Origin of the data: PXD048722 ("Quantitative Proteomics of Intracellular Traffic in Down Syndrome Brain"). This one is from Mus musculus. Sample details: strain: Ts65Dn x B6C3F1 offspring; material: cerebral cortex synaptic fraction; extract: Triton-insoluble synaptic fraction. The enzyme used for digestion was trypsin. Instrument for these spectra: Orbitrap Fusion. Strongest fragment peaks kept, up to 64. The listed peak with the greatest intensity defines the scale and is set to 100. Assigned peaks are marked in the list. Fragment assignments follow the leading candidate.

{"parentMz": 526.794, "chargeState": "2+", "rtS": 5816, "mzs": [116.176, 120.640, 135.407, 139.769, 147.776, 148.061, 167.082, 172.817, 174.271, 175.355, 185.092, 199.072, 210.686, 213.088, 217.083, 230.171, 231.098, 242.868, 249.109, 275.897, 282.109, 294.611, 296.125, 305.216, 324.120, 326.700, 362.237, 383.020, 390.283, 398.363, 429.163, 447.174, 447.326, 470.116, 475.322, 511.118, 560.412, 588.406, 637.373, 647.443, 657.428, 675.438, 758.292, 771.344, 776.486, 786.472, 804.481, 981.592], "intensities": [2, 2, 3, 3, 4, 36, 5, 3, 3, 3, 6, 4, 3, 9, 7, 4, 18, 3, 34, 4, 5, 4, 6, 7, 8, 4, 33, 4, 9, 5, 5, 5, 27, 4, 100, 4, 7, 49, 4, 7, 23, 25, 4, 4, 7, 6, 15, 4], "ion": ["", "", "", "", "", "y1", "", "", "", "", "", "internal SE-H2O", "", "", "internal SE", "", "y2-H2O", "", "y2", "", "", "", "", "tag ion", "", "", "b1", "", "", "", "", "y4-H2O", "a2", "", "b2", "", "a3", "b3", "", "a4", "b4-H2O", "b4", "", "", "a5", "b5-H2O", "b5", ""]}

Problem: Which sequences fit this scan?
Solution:
#1 [+304.2071]-GLISETE - 99%

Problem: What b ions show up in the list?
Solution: b1, b2, b3, b4 and b5.

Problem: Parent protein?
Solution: SH3 domain-binding protein 1 (Sh3bp1, P55194), residues 674 to 680.